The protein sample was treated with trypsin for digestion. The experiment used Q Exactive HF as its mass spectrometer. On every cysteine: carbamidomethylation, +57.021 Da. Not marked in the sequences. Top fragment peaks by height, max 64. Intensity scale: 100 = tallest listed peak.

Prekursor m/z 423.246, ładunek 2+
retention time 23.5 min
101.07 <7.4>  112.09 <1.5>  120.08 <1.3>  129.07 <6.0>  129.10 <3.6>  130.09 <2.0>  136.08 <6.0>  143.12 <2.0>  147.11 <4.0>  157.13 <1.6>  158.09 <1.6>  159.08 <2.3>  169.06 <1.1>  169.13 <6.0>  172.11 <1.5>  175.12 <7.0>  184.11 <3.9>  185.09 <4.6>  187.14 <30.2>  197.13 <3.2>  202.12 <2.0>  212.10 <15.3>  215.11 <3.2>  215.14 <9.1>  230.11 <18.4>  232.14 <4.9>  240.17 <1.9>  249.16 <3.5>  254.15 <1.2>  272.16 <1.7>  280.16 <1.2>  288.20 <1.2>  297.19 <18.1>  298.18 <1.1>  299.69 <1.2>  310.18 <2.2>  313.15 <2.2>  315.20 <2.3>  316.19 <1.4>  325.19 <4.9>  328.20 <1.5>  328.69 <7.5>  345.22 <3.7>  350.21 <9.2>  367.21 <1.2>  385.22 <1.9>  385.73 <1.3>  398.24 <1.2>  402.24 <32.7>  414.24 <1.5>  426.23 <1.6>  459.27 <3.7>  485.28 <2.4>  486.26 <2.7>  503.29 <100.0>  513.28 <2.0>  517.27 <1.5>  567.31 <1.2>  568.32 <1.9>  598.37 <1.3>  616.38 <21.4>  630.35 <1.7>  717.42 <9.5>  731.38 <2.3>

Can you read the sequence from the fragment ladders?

The precursor, m/z 423.246 with charge state 2+, has neutral mass 844.477 Da.

From the C-terminus, the y series, with water plus one proton (19.018) as its origin:
y1 175.12: +156.10 = R
y2 232.14: +57.02 = G
y3 345.22: +113.08 = L/I
y4 402.24: +57.02 = G
y5 503.29: +101.05 = T
y6 616.38: +113.09 = L/I
y7 717.42: +101.04 = T
From: last y ion; to: whole peptide (MH+); difference: 128.06 = a gap (could be Q, or A + G, in either order)

The b series goes from the N-terminus, and its starting value is a proton (1.007):
b? 129.07: +128.06 = a gap (could be Q, or A + G, in either order)
b? 230.11: +101.04 = T

So far the sequence reads (128.06 Da)TLTGLGR, with masses in place of the unread parts. Mass does not tell L from I, so L stands for either.

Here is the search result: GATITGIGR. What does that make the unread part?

Gap 128.06 -> GA (128.059)
Peptide mass: 844.477 Da (calculated).

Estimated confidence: secure
Peak assignments:
175.12 y1
232.14 y2
345.22 y3
402.24 y4
503.29 y5
616.38 y6
717.42 y7
129.07 b2
230.11 b3
158.09 y1-NH3
215.11 y2-NH3
328.20 y3-NH3
385.22 y4-NH3
485.28 y5-H2O
486.26 y5-NH3
598.37 y6-H2O
299.69 y6-H2O 2+
350.21 y7-H2O 2+
385.73 y8-H2O 2+
212.10 b3-H2O
325.19 b4-H2O
426.23 b5-H2O
101.07 a2
202.12 a3
414.24 precursor-H2O 2+
159.08 internal TG
187.14 internal TI-CO
197.13 internal TI-H2O
215.14 internal TI
254.15 internal ITG-H2O
272.16 internal ITG
298.18 internal TIT-H2O
316.19 internal TIT
112.09 immonium R-NH3